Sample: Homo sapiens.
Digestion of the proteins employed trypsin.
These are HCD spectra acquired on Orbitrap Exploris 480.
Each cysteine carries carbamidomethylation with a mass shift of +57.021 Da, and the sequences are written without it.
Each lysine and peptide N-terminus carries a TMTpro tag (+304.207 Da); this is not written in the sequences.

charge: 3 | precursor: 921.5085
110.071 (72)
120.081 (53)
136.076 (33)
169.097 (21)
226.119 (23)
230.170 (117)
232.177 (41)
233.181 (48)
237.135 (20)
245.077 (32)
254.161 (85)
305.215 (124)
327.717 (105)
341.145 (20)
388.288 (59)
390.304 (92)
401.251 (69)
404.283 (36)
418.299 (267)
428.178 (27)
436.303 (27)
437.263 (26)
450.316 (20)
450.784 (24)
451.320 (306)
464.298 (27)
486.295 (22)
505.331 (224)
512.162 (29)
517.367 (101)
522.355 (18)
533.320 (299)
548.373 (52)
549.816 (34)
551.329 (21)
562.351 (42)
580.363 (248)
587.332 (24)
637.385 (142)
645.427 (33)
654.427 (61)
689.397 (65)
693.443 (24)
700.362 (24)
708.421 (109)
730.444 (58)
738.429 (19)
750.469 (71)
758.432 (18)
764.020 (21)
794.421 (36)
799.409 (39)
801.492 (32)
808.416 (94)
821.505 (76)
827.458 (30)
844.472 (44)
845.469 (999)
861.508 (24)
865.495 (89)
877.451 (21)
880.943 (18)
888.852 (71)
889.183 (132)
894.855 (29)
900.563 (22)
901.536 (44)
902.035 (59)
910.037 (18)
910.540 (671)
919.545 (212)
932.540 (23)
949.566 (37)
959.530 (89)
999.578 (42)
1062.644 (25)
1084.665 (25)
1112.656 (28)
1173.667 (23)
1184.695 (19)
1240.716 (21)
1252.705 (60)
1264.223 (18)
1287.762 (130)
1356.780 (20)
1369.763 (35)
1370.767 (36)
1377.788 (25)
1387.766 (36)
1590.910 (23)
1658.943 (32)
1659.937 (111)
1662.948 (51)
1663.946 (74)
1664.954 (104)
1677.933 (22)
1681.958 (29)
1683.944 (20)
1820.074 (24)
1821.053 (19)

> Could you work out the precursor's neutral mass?
From (m/z − 1.00728) × 3 we get 2761.504 Da.

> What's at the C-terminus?
That is lysine (K).

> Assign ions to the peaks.
y1 +K 451.320, y2 +E 580.363, y3 +G 637.385, y4 +A 708.421, y5 +L 821.505, y6 +Q 949.566, y7 +L 1062.644, y10 +PGA 1287.762, y15 2+ 959.530, b1 +L 418.299, b2 +S 505.331, b4 +PQ 730.444, b5 +D 845.469, b7 2+ +PR 549.816, y2-H2O 562.351, y6-NH3 932.540, y11-H3PO4 1356.780, y15-H3PO4 1820.074, y15-H3PO4 2+ 910.540, b5-H2O 827.458, b10-H3PO4 1377.788, b10-H3PO4 2+ 689.397, a1 390.304, parent-H3PO4 3+ 888.852, int(PQ) 226.119, int(PR) 254.161, int(PQD) 341.145, int(SPQD) 428.178, int(PRPL) 464.298, intact tag 305.215, parent-H3PO4 3+ isotope 889.183

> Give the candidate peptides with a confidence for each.
LSPQDPRPLS(+79.97)PGALQLAGEK
Estimated confidence: almost certain

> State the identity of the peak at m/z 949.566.
m/z 949.566 is due to y6, that is, the last 6 residues (QLAGEK), charge 1+.